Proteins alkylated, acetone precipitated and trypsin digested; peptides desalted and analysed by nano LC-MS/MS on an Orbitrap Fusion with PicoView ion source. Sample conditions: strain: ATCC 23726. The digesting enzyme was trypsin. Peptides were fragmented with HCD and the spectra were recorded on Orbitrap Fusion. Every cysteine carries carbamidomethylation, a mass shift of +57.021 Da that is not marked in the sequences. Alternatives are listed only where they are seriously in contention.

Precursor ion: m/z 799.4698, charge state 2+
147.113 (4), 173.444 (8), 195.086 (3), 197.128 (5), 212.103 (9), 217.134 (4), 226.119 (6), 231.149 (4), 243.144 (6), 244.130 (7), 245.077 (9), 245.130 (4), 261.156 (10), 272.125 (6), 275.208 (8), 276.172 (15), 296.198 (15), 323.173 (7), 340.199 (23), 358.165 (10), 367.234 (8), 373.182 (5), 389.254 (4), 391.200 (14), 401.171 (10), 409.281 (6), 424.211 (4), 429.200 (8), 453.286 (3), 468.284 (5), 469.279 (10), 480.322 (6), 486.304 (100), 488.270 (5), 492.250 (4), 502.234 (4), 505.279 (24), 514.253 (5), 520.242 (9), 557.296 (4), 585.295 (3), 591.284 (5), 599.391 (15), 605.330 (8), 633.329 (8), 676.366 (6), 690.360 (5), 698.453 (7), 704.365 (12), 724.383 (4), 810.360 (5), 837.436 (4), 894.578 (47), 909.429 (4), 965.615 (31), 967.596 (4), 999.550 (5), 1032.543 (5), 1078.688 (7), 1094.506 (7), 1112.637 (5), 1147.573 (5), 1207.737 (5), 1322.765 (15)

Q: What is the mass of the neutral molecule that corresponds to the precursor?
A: Taking the proton mass 1.00728 off the m/z and then multiplying by 2 gives 1596.925 Da.

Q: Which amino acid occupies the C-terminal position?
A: Lysine, K.

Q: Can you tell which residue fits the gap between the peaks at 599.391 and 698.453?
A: The spacing of 99.062 matches valine (V), whose residue mass is 99.068.

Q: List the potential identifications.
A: FKDEIAPVVIPNKK
Confidence: 99%
Also possible: none close

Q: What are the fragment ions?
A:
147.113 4 y1
173.444 8 ?
195.086 3 ?
197.128 5 int. PV
212.103 9 int. PN
217.134 4 ?
226.119 6 ?
231.149 4 ?
243.144 6 int. NK
244.130 7 int. KD
245.077 9 int. DE
245.130 4 ?
261.156 10 ?
272.125 6 ?
275.208 8 y2
276.172 15 b2
296.198 15 int. PVV
323.173 7 ?
340.199 23 int. PNK
358.165 10 ?
367.234 8 int. APVV
373.182 5 b3-H2O
389.254 4 y3
391.200 14 b3
401.171 10 ?
409.281 6 int. PVVI
424.211 4 ?
429.200 8 int. DEIA
453.286 3 int. IPNK
468.284 5 ?
469.279 10 y4-NH3
480.322 6 ?
486.304 100 y4
488.270 5 ?
492.250 4 a4
502.234 4 b4-H2O
505.279 24 ?
514.253 5 ?
520.242 9 b4
557.296 4 ?
585.295 3 ?
591.284 5 ?
599.391 15 y5
605.330 8 a5
633.329 8 b5
676.366 6 a6
690.360 5 ?
698.453 7 y6
704.365 12 b6
724.383 4 ?
810.360 5 ?
837.436 4 ?
894.578 47 y8
909.429 4 ?
965.615 31 y9
967.596 4 ?
999.550 5 b9
1032.543 5 ?
1078.688 7 y10
1094.506 7 ?
1112.637 5 b10
1147.573 5 ?
1207.737 5 y11
1322.765 15 y12

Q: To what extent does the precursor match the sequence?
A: The m/z should be 799.4692 in theory, so the error is +0.7 ppm.

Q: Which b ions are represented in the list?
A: b2, b3, b4, b5, b6, b9 and b10.

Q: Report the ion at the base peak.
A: That's y4 at m/z 486.304, in other words the last 4 residues (PNKK), charge 1+.